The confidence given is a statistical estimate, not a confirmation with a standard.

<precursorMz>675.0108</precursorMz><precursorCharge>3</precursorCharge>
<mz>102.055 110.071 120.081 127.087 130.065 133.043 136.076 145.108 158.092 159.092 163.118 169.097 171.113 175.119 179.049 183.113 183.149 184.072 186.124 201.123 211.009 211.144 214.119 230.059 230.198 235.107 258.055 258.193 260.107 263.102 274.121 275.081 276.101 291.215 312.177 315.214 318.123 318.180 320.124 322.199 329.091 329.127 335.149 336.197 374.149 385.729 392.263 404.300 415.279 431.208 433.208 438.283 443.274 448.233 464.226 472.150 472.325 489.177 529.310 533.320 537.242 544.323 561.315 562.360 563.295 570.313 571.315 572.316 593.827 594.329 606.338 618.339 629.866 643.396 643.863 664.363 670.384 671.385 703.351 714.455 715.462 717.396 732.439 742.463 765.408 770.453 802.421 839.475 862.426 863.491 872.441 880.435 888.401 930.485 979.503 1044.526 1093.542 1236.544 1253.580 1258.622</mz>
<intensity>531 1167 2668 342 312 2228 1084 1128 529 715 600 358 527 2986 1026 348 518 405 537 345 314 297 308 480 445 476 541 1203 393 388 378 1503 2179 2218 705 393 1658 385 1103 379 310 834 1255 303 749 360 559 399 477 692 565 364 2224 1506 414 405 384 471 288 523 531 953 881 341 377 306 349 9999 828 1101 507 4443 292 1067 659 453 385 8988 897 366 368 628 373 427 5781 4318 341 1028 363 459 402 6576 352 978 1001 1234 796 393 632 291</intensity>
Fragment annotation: 175.119 [y1 +R] | 335.149 [y2 +C(cam)] | 448.233 [y3 +I] | 561.315 [y4 +L] | 618.339 [y5 +G] | 765.408 [y6 +F] | 880.435 [y7 +D] | 979.503 [y8 +V] | 1093.542 [y9 +N] | 1253.580 [y10 +C(cam)] | 258.193 [b1 +(itraq4)-L] | 315.214 [b2 +G] | 443.274 [b3 +Q] | 572.316 [b4 +E] | 671.385 [b5 +V] | 770.453 [b6 +V] | 930.485 [b7 +C(cam)] | 1044.526 [b8 +N] | 1258.622 [b10 +VD] | 158.092 [y1-NH3] | 318.123 [y2-NH3] | 431.208 [y3-NH3] | 862.426 [y7-H2O] | 1236.544 [y10-NH3] | 230.198 [a1] | 415.279 [a3] | 544.323 [a4] | 742.463 [a6] | 171.113 [internal GL] | 186.124 [internal NV-CO] | 214.119 [internal NV] | 235.107 [internal DF-CO] | 260.107 [internal VC(cam)] | 263.102 [internal DF] | 274.121 [internal IC(cam)] | 275.081 [internal C(cam)N] | 318.180 [internal FGL] | 320.124 [internal DFG] | 374.149 [internal VC(cam)N] | 433.208 [internal DFGL] | 489.177 [internal C(cam)NVD] | 102.055 [imm E] | 120.081 [imm F] | 133.043 [imm C(cam)] | 145.108 [intact tag]
Peptide call: (itraq4)-LGQEVVC(cam)NVDFGLIC(cam)R (0.99)
Molecular formula: C84[13C]3H143N24[15N]O26S2
Matched intensity: 70%
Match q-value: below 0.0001
Organism: Mus musculus
Precursor neutral mass: 2022.011 Da

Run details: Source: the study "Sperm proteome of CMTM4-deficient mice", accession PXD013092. The sample is from Mus musculus. Recorded for this sample: material: sperm; itraq mix: Cmtm4 knockout and wild type. Peptides were produced with trypsin as the protease. The mass spectrometer was Q Exactive.